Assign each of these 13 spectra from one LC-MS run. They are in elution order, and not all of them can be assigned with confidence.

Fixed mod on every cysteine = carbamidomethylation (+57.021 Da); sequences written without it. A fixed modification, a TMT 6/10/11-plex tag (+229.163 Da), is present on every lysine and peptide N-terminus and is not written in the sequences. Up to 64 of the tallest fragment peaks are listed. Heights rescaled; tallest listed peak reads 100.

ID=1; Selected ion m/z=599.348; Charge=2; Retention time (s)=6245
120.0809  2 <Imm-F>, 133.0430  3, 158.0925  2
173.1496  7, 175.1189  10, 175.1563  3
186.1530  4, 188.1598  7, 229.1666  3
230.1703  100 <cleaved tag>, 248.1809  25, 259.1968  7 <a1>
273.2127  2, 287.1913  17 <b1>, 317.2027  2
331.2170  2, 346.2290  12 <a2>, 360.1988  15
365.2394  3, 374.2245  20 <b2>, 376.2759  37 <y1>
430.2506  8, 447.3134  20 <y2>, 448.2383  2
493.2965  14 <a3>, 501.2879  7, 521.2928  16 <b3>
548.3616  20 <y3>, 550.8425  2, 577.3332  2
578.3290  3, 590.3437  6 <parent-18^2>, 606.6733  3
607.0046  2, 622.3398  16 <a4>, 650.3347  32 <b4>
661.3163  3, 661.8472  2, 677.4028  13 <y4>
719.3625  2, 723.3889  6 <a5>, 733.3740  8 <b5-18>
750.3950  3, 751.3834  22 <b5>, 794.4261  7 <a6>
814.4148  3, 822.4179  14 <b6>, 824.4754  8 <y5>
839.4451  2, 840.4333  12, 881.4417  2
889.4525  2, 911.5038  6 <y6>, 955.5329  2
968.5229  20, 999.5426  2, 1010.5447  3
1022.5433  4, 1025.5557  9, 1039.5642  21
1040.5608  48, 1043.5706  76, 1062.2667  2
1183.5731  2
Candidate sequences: {"GSFETAK": "99%"}

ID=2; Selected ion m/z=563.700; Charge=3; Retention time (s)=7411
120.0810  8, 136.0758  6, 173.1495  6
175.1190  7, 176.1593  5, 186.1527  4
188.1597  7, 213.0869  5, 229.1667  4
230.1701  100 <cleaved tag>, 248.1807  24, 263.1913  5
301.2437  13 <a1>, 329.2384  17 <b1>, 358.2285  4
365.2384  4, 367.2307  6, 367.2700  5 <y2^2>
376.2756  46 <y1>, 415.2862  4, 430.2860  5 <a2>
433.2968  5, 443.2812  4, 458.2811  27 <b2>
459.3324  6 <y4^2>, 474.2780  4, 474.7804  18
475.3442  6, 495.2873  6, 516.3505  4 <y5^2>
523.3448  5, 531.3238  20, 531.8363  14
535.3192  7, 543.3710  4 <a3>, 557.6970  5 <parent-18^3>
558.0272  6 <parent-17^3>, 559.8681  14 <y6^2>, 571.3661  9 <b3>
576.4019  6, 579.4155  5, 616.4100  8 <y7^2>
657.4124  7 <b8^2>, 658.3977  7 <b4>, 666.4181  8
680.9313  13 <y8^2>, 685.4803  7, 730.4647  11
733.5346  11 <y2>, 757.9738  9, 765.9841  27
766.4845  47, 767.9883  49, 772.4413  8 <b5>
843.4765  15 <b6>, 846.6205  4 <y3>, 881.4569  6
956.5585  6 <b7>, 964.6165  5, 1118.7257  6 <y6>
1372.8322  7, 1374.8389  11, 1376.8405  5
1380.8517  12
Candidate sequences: {"VEISNAIKK": "99%"}

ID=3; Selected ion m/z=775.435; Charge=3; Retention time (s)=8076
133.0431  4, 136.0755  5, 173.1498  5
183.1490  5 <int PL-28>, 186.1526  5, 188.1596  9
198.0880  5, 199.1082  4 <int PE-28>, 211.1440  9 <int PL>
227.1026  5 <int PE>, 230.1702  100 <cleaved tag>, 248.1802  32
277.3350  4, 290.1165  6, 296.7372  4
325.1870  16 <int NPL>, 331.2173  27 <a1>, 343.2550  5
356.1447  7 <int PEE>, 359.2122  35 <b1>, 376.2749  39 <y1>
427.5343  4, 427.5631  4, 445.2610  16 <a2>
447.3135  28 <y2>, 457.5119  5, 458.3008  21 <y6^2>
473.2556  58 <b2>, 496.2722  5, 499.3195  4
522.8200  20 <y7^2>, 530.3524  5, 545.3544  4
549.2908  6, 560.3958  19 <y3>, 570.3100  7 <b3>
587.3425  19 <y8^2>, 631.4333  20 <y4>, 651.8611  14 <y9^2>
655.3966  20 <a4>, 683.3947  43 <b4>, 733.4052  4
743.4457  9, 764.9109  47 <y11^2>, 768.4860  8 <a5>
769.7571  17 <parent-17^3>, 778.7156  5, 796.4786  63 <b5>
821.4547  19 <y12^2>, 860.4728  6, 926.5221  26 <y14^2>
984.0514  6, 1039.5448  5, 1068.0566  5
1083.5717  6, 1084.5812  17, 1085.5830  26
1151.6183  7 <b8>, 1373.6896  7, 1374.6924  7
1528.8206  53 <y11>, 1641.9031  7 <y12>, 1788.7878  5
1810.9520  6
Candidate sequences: {"ENPLLPEEEEQRAIAK": "99%"}

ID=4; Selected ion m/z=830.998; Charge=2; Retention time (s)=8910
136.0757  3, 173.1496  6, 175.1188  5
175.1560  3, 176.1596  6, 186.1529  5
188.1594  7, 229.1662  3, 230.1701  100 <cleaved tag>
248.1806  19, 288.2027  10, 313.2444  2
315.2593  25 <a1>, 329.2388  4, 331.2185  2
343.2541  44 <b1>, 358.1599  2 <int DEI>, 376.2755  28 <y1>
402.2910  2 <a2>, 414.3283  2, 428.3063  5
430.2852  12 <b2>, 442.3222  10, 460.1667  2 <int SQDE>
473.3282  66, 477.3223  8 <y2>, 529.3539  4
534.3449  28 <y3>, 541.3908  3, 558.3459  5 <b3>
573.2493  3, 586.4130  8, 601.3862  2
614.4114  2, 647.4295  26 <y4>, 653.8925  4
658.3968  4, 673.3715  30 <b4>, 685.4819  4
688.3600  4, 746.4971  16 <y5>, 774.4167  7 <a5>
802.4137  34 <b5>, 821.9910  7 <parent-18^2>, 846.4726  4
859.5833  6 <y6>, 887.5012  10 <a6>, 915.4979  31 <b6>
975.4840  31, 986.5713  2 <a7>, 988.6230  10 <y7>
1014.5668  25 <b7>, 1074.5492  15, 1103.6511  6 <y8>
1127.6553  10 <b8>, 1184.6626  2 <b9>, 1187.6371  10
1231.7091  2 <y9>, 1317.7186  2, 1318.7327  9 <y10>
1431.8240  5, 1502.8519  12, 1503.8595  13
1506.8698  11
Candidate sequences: {"LSQDEIVLGTK": "99%"}

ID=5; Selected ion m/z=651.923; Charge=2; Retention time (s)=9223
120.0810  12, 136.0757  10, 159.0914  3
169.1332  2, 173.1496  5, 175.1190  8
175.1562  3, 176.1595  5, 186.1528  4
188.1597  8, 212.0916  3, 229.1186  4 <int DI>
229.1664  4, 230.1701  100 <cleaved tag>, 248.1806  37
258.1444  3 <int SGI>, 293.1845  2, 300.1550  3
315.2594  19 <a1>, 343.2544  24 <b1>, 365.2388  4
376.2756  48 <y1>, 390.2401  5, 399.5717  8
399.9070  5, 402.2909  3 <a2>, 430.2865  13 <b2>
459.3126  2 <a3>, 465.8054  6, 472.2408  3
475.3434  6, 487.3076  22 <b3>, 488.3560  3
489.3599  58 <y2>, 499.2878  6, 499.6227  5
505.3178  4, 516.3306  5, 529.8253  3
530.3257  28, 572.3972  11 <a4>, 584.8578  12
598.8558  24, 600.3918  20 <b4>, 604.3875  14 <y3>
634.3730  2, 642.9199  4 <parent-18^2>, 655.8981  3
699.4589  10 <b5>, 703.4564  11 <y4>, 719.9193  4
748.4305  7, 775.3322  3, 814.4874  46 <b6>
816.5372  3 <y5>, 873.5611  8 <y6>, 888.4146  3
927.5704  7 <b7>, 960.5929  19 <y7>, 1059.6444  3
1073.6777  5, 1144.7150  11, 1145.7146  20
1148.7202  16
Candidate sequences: {"LSGIVDIK": "99%"}

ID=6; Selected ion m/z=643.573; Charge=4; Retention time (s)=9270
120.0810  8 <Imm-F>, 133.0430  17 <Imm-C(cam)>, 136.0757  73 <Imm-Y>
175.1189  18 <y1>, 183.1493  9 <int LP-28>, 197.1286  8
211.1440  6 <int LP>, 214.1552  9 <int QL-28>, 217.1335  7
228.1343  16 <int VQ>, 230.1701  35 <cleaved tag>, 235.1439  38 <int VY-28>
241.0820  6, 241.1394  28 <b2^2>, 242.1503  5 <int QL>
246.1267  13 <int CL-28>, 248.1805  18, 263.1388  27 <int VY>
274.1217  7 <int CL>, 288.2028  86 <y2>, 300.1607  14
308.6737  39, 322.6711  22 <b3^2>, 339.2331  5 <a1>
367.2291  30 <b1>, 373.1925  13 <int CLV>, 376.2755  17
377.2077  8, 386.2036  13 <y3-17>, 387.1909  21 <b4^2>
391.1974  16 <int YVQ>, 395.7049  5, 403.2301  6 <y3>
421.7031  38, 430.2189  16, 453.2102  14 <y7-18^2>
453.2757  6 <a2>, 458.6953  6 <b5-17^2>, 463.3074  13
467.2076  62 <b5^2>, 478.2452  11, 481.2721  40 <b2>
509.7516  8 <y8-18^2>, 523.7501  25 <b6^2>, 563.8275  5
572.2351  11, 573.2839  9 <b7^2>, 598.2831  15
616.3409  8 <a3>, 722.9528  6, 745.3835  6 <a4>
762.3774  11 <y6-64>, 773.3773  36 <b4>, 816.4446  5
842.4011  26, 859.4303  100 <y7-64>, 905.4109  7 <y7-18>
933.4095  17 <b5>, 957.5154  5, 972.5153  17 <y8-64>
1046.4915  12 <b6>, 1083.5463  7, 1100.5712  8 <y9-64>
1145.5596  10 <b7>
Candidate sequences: {"HNYECLVYVQLPFM[Oxidation]EDLR": "99%"}

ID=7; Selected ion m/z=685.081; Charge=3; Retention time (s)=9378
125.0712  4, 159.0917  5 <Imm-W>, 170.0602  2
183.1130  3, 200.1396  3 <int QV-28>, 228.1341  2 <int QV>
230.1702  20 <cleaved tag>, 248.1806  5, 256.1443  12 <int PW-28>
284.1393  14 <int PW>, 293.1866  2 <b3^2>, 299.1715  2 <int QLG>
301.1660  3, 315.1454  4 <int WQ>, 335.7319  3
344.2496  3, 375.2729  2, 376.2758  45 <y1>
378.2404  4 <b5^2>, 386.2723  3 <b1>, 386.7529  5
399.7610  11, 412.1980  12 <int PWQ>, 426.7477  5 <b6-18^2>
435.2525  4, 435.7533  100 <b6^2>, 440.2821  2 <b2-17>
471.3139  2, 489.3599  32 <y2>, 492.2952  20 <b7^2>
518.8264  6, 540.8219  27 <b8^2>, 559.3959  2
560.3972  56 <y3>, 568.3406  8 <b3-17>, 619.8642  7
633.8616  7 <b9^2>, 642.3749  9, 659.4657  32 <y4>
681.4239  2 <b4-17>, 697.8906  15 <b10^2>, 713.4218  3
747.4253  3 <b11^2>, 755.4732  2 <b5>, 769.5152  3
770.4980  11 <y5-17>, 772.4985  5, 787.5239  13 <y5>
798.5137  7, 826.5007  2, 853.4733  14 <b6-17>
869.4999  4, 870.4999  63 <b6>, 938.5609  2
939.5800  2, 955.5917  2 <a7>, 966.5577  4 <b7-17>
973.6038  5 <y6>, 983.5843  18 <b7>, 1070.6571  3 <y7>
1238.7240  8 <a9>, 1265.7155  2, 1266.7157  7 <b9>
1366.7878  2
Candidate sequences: {"RAQLGDLPWQVAIK": "99%"}

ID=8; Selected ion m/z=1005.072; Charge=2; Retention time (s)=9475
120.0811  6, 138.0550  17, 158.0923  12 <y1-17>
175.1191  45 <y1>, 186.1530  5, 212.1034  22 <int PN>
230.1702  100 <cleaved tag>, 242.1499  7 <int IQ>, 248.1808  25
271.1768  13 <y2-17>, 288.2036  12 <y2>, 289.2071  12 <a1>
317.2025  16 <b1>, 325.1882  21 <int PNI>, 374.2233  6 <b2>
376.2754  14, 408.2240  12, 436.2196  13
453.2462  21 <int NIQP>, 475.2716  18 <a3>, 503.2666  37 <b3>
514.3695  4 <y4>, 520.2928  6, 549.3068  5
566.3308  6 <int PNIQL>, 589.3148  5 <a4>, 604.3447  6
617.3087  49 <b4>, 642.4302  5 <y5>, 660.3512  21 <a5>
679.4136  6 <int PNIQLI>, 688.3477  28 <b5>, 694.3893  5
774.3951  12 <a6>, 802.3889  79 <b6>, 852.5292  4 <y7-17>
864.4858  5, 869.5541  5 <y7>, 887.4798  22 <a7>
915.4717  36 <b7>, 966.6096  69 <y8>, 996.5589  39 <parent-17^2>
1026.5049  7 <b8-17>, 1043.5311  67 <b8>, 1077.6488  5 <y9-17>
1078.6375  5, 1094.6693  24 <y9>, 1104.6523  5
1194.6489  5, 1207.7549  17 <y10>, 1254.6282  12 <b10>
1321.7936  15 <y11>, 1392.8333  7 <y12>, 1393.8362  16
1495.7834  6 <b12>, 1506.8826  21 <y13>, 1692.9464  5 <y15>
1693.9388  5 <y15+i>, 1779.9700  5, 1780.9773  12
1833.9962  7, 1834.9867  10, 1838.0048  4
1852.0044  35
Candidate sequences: {"SGENANIQPNIQLILR": "99%"}

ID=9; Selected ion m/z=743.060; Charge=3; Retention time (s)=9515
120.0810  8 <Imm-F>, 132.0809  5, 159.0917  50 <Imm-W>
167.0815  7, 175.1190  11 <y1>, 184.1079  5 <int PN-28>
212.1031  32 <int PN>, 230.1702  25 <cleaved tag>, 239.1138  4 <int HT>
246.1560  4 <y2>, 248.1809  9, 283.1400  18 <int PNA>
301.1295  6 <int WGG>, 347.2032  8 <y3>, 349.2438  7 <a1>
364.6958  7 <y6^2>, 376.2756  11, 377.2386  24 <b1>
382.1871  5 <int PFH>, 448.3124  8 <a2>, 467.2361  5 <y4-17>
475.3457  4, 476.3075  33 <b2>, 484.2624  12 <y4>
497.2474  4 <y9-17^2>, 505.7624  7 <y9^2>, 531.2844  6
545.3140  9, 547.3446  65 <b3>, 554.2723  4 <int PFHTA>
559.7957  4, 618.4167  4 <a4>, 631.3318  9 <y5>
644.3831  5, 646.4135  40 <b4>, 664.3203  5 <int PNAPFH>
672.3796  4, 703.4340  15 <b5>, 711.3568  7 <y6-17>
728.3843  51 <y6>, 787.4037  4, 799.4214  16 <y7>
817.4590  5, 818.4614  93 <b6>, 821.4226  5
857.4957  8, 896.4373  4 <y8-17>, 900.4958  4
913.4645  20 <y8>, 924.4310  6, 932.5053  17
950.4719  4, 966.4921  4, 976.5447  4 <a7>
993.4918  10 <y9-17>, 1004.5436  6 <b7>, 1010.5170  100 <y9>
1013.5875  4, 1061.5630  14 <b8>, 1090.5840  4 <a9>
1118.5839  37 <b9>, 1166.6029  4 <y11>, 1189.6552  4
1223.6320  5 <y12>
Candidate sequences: {"FVAVGDWGGVPNAPFHTAR": "99%"}
Further peaks fit a co-eluting peptide: SVEFEEM[Oxidation]DILDQGALQR (3+, m/z 742.37): 545.3140 -> b3, 672.3796 -> y6, 787.4037 -> y7, 821.4226 -> b5, 900.4958 -> y8, 950.4719 -> b6

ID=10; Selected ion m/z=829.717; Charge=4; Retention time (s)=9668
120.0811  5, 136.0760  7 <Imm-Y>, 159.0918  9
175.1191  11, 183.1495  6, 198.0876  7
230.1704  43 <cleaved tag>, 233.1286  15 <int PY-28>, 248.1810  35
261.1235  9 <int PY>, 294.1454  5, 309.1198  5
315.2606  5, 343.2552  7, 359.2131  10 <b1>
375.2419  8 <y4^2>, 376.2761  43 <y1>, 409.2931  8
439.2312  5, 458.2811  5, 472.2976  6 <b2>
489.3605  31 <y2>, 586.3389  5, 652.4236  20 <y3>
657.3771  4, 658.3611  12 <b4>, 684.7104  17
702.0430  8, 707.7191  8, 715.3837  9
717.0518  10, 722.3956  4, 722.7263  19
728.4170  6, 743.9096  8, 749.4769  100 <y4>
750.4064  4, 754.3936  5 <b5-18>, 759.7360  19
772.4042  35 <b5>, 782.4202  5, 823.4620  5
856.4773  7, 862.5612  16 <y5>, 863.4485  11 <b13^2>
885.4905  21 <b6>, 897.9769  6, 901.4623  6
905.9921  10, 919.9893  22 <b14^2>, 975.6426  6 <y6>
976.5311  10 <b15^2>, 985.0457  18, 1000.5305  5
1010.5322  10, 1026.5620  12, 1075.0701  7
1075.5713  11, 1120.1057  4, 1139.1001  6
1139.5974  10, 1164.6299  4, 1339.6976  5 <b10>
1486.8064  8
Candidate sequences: {"ELGENLPIEDRETIIM[Oxidation]NQILPYIK": "90%"}

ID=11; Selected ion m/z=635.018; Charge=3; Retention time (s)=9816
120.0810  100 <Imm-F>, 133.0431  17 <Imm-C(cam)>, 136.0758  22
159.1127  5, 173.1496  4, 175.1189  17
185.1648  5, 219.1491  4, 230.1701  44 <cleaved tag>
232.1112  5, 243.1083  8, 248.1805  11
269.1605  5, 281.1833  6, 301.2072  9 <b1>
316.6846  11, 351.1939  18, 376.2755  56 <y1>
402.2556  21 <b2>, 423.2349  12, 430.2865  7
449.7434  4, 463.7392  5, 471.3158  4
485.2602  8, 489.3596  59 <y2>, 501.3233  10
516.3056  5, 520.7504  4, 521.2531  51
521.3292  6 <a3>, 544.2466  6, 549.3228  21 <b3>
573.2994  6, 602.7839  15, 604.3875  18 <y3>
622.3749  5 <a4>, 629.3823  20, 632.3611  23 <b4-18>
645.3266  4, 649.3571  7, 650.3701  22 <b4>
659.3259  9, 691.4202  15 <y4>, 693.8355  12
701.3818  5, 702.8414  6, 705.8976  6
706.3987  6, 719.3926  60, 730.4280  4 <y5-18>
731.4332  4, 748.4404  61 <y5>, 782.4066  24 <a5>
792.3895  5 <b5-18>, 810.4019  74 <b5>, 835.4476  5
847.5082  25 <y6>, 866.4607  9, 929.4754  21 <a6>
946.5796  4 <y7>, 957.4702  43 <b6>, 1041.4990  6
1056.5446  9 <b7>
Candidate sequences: {"ATFTCFVVGSDLK": "99%"}

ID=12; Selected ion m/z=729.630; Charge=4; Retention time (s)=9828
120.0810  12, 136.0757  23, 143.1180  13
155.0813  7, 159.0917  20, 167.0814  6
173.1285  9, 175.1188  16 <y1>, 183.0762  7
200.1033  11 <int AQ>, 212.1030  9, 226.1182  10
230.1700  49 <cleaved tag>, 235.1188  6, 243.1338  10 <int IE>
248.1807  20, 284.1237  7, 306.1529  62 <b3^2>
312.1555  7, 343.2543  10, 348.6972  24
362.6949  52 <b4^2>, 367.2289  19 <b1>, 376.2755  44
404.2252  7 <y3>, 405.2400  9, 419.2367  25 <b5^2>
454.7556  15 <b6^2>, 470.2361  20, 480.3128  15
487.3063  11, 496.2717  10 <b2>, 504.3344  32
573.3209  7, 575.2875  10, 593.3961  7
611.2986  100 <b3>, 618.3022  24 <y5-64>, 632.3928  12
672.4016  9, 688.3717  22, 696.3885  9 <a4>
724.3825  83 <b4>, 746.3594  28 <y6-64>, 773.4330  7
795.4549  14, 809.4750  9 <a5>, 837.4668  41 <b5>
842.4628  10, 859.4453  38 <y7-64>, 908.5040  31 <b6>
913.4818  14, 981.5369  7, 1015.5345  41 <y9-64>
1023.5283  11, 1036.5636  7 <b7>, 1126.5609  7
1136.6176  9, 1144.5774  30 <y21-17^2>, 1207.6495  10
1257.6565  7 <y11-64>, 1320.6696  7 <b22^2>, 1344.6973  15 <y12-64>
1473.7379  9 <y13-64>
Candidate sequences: {"HEDLLAQATGIESLEGVLQM[Oxidation]MQTR": "50%", "HEDLLAQATGIESLEGVLQMM[Oxidation]QTR": "40%"}

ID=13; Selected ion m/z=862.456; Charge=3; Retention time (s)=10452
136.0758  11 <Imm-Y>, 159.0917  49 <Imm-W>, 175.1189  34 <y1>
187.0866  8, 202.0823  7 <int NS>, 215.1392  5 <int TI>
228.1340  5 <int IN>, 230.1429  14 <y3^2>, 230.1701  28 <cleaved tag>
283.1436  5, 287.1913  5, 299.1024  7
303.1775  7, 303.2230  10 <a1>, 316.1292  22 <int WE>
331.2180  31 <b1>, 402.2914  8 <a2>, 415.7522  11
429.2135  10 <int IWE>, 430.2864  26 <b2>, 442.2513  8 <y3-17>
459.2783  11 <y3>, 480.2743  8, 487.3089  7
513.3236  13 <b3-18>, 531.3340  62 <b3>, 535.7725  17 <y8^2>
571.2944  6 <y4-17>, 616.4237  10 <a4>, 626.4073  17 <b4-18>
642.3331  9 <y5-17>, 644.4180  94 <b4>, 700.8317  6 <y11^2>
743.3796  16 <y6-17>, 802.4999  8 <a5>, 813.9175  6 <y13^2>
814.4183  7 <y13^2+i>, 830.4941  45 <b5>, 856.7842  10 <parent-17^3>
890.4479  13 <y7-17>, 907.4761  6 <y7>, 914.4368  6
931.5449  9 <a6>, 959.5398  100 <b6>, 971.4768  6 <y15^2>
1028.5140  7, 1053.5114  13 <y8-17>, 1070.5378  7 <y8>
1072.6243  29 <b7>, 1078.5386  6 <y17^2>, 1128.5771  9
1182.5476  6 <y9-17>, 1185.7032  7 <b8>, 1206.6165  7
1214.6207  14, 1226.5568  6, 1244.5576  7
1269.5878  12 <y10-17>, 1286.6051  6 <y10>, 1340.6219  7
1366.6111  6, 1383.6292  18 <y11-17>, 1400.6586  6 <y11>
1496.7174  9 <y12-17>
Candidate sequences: {"TVTIWEIINSEYFTAEQRR": "98%"}

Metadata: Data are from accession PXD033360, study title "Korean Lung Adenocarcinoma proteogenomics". Taxon: Homo sapiens. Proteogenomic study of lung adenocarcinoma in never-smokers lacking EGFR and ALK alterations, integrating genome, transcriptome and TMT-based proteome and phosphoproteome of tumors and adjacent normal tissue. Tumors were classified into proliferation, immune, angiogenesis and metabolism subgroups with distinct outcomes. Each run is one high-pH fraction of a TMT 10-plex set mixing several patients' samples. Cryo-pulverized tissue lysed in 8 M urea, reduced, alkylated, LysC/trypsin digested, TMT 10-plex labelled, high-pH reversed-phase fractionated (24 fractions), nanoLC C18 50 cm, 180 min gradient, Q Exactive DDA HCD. Sample conditions: material: lung tissue; clinical group: never-smoker lung adenocarcinoma without EGFR or ALK alteration; extract: tryptic peptides, high-pH reversed-phase fraction, global proteome; fraction: 19. Proteins were cut into peptides with trypsin. Instrument and fragmentation method: Q Exactive, HCD.